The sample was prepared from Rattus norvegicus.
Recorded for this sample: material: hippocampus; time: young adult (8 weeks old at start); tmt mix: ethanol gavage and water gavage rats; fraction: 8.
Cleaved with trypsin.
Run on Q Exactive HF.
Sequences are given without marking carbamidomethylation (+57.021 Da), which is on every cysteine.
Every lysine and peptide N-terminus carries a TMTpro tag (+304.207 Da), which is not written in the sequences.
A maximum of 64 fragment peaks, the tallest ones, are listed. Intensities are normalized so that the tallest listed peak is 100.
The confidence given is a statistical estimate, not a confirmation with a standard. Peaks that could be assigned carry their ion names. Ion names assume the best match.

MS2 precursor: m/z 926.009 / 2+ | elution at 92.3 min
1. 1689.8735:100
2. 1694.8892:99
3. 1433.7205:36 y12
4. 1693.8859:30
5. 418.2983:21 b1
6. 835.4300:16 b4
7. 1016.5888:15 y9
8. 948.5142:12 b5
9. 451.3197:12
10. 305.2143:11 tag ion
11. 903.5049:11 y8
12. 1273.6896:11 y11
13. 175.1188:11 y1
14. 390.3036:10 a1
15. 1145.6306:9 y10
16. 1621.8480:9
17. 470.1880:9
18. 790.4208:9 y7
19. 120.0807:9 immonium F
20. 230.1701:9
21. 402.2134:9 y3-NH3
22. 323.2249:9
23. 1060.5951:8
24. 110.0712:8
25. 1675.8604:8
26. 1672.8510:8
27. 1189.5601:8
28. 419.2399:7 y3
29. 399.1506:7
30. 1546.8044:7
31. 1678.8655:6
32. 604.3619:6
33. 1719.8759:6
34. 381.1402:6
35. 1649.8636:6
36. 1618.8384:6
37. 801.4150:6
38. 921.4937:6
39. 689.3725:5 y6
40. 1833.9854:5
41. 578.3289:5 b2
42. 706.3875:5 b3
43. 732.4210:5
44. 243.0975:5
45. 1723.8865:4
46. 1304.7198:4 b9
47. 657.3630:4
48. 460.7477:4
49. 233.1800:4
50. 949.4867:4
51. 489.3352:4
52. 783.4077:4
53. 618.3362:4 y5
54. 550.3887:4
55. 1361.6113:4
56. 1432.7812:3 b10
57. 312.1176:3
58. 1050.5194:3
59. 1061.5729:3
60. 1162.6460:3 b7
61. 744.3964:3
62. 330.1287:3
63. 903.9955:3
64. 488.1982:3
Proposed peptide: ICQEIITAAQPFR
Confidence: firm
PTMs: only the fixed ones | Molecular formula: C76[13C]7H136N20[15N]2O23S | Monoisotopic mass: 1850.0045 Da | Explained intensity: 33% | Cleavages seen: 11 of 12 | Protein match: Threonine--tRNA ligase, mitochondrial (Tars2, Q68FW7) | Observed mass: 1850.003 Da | Order taken from the database: P11-F12
Another precursor seems to contribute: TNHSGFLFGFGDGGGGPTQTMLDR/3 at m/z 925.12, with b3 at 657.3630 | b4 at 744.3964 | b5 at 801.4150 | b7 at 1061.5729 | y12 at 1189.5601 | y14 at 1361.6113